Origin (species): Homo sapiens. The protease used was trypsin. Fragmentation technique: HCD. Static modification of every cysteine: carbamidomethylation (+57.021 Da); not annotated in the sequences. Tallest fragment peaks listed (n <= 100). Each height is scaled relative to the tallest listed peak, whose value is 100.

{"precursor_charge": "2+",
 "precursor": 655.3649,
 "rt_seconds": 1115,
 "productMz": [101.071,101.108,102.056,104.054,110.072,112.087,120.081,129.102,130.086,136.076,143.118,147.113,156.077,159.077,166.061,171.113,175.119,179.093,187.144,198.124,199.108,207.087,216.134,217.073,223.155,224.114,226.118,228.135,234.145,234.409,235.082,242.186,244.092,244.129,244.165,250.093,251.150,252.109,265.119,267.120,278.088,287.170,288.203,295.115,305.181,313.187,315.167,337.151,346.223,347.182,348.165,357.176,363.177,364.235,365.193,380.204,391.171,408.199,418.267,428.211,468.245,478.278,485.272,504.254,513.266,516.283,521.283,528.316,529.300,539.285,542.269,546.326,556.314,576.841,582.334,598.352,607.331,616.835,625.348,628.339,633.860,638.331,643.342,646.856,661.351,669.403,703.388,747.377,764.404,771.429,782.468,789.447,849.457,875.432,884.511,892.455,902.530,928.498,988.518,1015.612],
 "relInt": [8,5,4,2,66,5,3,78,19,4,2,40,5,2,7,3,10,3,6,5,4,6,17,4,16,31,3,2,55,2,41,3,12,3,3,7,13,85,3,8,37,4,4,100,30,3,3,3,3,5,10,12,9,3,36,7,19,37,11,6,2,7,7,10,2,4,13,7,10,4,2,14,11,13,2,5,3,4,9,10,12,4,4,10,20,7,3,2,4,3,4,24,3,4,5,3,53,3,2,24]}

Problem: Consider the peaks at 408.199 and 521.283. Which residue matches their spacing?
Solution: The residue matching the gap of 113.084 is leucine or isoleucine (L/I), residue mass 113.084.

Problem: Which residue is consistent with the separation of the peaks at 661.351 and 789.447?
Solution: The residue matching the gap of 128.096 is lysine (K), residue mass 128.095.

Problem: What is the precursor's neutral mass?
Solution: With 1.00728 as the proton mass, (m/z − 1.00728) × 2 = 1308.715 Da.

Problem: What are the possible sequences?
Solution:
* (+43.01)-NHIIKDQLASK, firm

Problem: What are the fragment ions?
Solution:
imm Q 101.071
imm K 101.108
imm H 110.072
y1-H2O 129.102
y1-NH3 130.086
y1 147.113
int. AS 159.077
y2-H2O 216.134
int. HI-CO 223.155
y2 234.145
int. IK 242.186
int. DQ 244.092
int. KD 244.129
int. HI 251.150
a2 267.120
b2-NH3 278.088
y3-H2O 287.170
b2 295.115
y3 305.181
int. QLA 313.187
int. DQL 357.176
int. HII 364.235
a3 380.204
b3-NH3 391.171
b3 408.199
y4 418.267
int. DQLA 428.211
int. IKDQ 485.272
b4-NH3 504.254
b4 521.283
y5-H2O 528.316
y5-NH3 529.300
y5 546.326
y10^2 576.841
y6-H2O 643.342
parent-NH3^2 646.856
y6 661.351
b6-NH3 747.377
b6 764.404
y7-H2O 771.429
y7 789.447
b7-NH3 875.432
y8-H2O 884.511
b7 892.455
y8 902.530
b8-NH3 988.518
y9 1015.612

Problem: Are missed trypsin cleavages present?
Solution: 1: after K5.

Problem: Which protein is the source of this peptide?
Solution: Transforming growth factor-beta-induced protein ig-h3 (TGFBI, Q15582), residues 437 to 447.

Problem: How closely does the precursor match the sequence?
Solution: Compared with the calculated m/z (655.3648), the error amounts to +0.2 ppm.